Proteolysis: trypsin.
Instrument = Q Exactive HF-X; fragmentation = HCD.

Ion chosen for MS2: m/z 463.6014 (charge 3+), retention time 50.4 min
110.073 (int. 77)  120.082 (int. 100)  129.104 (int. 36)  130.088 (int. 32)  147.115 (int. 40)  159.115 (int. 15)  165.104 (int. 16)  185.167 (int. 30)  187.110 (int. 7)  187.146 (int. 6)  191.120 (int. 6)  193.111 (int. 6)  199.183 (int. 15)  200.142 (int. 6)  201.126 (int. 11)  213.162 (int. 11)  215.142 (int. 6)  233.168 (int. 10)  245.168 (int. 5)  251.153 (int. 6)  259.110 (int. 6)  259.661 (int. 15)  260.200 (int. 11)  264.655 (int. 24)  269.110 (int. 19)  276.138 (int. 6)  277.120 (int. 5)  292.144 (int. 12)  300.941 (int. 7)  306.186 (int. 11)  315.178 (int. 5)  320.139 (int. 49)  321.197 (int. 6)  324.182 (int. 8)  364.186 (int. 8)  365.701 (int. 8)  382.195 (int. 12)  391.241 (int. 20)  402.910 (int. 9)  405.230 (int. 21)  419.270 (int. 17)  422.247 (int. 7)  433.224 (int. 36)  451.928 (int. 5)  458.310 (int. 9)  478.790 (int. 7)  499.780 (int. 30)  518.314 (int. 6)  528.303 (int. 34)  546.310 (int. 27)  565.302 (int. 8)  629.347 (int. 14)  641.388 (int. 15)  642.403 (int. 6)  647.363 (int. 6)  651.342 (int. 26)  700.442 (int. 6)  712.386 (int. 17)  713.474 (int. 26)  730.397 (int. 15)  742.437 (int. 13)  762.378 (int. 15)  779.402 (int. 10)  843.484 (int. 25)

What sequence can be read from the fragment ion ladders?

The precursor ion at m/z 463.6014 carries charge 3+, so its neutral mass is 1387.782 Da.

Start at 19.018 (water plus a proton) and follow the y series from the C-terminus:
y1 147.115: +128.097 = K
y2 260.200: +113.085 = L/I
y3 391.241: +131.041 = M
y4 528.303: +137.062 = H
y5 641.388: +113.085 = L/I
y6 742.437: +101.049 = T
y7 843.484: +101.047 = T
Beyond the last y ion, up to the whole peptide (MH+): 545.31 = residues not identified by this step

b series from the N-terminal end, starting value H+ (1.007):
b(n) 320.139: +319.132 = residues not identified by this step
b(n) 433.224: +113.085 = L/I
b(n) 546.310: +113.086 = L/I
b(n) 647.363: +101.053 = T

Combined: {319.132}LLTTLHMLK. These steps give only the mass of each gap. Each L may be isoleucine.

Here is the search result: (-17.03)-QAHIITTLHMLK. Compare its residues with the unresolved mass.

319.132 Da is (-17.03)-QAH, whose residues add up to 319.128.
Peptide mass: 1387.765 Da (calculated).

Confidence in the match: near certain, 99%
Peak annotations: y1 147.12, y2 260.20, y3 391.24, y4 528.30, y4++ 264.66, y5 641.39, y5++ 321.20, y6 742.44, y7 843.48, y7++ 422.25, y8++ 478.79, y10+++ 402.91, b3 320.14, b4 433.22, b5 546.31, b6 647.36, b6++ 324.18, b9++ 499.78, b10++ 565.30, y1-H2O 129.10, y1-NH3 130.09, b6-H2O 629.35, b6-H2O++ 315.18, b7-H2O 730.40, b7-H2O++ 365.70, a3 292.14, a4 405.23, a5 518.31, int. IT-CO 187.15, int. IT 215.14, int. HI 251.15, int. HM 269.11, int. LHM 382.20, imm(H) 110.07